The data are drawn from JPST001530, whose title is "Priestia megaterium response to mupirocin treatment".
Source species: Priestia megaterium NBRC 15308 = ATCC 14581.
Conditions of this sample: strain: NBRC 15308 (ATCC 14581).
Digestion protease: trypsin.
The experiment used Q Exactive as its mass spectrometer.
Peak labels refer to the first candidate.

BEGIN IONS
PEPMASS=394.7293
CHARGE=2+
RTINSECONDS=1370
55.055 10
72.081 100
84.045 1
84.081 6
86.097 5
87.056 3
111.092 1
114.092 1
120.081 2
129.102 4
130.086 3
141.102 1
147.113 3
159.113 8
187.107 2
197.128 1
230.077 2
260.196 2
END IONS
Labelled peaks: 147.113 y1 | 260.196 y2 | 187.107 b2 | 129.102 y1-18 | 130.086 y1-17 | 159.113 a2 | 230.077 int(DN) | 72.081 V immonium | 84.081 K-17 immonium | 86.097 L/I immonium | 87.056 N immonium
Ranking:
1. VSDNILK - 45%
2. VSDNLLK - 45%
Leucine and isoleucine cannot be told apart here.